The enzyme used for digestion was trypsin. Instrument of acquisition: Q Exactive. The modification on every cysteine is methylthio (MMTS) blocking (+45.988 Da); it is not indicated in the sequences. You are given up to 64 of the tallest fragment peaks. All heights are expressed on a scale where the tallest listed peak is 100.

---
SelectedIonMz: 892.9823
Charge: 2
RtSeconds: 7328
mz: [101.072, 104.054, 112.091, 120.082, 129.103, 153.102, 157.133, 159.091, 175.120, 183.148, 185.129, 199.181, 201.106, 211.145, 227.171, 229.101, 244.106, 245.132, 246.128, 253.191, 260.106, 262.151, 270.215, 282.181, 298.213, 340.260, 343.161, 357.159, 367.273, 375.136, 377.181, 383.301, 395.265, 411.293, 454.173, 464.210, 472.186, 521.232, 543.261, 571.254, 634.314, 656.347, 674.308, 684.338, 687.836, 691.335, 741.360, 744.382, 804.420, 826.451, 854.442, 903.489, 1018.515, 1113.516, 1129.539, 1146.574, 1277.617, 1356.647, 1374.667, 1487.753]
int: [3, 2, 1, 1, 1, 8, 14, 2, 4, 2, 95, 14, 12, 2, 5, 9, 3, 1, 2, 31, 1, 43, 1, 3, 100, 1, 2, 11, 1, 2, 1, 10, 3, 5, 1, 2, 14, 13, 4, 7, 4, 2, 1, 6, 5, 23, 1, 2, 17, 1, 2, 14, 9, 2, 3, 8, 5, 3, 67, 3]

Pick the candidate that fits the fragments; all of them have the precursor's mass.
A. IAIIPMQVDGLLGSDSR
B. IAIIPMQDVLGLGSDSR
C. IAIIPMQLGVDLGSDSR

Select B (IAIIPMQDVLGLGSDSR). Matching b and y ions: 17 for A, 19 for B and 16 for C.

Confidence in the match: 0.99
What each peak is:
101.07 → Q immonium
104.05 → M immonium
157.13 → a2
175.12 → y1
183.15 → int. IP-CO
185.13 → b2
201.11 → int. PM-CO
211.15 → int. IP
229.10 → int. PM
260.11 → int. MQ
262.15 → y2
270.22 → a3
298.21 → b3
343.16 → int. QDV
357.16 → int. PMQ
375.14 → int. MQD
377.18 → y3
383.30 → a4
395.27 → int. AIIP
411.29 → b4
464.21 → y4
472.19 → int. PMQD
521.23 → y5
571.25 → int. PMQDV
634.31 → y6
674.31 → y7-NH3
684.34 → int. PMQDVL
687.84 → y13++
691.34 → y7
744.38 → y14++
804.42 → y8
903.49 → y9
1018.52 → y10
1129.54 → y11-NH3
1146.57 → y11
1277.62 → y12
1356.65 → y13-H2O
1374.67 → y13
1487.75 → y14